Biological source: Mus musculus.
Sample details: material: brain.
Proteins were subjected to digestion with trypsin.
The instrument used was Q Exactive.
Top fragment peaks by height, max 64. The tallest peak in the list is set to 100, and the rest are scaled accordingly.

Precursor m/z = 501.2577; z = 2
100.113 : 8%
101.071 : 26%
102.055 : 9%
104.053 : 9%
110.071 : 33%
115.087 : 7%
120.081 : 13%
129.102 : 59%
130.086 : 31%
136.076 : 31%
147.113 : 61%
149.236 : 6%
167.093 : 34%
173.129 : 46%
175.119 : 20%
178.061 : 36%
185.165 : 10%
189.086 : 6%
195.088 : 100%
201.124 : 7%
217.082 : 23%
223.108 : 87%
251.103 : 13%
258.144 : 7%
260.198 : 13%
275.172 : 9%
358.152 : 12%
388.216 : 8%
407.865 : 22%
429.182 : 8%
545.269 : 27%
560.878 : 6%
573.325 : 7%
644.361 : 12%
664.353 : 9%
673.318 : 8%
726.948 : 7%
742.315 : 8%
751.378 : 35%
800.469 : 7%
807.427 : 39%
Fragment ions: b2+ at 195.088, y1+ at 147.113, y1-H2O+ at 129.102, y7+ at 807.427, a2+ at 167.093, Imm-H at 110.071, y1-NH3+ at 130.086, Imm-Y at 136.076, y2+ at 260.198, b3+ at 358.152, y6+ at 644.361, Imm-E at 102.055, b7+ at 742.315, y5+ at 573.325
Possible peptides:
  GHYASPEIK	secure
Molecular formula: C45H68N12O14 | Theoretical neutral mass: 1000.4978 Da | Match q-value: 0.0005 | Protein: Spectrin alpha chain, non-erythrocytic 1 (Sptan1, P16546) | Protein positions: 1409-1417 | Precursor neutral mass: 1000.501 Da | Termini: one end was not made by the enzyme